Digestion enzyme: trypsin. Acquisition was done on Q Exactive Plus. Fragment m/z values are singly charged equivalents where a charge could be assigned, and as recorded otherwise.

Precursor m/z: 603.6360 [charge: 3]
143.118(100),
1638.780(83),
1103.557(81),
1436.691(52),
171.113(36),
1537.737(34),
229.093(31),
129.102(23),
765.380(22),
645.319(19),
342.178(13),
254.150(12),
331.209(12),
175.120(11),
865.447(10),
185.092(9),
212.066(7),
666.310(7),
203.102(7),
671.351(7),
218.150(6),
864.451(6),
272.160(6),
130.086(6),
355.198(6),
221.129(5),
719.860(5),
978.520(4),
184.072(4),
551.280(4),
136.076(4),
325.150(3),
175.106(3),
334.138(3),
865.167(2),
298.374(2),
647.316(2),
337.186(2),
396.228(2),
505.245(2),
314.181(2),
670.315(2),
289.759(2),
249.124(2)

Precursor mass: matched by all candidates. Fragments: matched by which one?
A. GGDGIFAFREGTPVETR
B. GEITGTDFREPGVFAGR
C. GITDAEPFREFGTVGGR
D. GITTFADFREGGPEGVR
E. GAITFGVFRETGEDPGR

Choice D (GITTFADFREGGPEGVR). How many b and y ions match? 1 for A, 1 for B, 6 for C, 10 for D and 1 for E.

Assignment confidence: 99%
Assigned peaks: 143.12 is a(2) | 171.11 is b(2) | 175.11 is int. TT-CO | 175.12 is y(1) | 185.09 is int. TT-H2O | 203.10 is int. TT | 221.13 is int. TF-CO | 249.12 is int. TF | 254.15 is b(3)-H2O | 272.16 is b(3) | 314.18 is y(3)-NH3 | 331.21 is y(3) | 334.14 is int. FAD | 355.20 is b(4)-H2O | 645.32 is y(12)²⁺ | 671.35 is y(7) | 1103.56 is y(10) | 1436.69 is y(13) | 1537.74 is y(14) | 1638.78 is y(15)